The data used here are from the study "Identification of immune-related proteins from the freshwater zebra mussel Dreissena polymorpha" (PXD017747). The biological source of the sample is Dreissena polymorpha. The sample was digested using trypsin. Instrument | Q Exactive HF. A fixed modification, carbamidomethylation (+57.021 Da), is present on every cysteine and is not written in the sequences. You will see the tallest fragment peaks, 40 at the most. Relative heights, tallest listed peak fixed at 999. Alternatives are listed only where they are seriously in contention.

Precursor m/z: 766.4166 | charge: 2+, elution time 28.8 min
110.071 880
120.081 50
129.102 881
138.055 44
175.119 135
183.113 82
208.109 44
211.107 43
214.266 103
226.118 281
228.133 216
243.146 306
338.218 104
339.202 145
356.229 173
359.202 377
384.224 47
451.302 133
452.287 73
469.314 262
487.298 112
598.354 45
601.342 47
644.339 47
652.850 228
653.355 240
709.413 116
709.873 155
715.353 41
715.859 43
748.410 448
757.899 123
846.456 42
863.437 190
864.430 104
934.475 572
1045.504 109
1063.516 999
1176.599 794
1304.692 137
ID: INKLEADFNKPSR (confidence 0.99)
Modifications: none | Molecular formula: C67H110N20O21 | Error: +2.1 ppm | Intensity explained: 70% | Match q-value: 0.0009
Peaks accounted for: 175.119 = y1, 359.202 = y3, 487.298 = y4, 601.342 = y5, 748.410 = y6, 863.437 = y7, 934.475 = y8, 1063.516 = y9, 1176.599 = y10, 1304.692 = y11, 652.850 = y11 2+, 709.873 = y12 2+, 228.133 = b2, 356.229 = b3, 469.314 = b4, 598.354 = b5, 1045.504 = y9-H2O, 644.339 = y11-NH3 2+, 211.107 = b2-NH3, 338.218 = b3-H2O, 339.202 = b3-NH3, 451.302 = b4-H2O, 452.287 = b4-NH3, 757.899 = precursor-NH3 2+, 243.146 = int. NK, 120.081 = imm F, 653.355 = y11 2+ iso1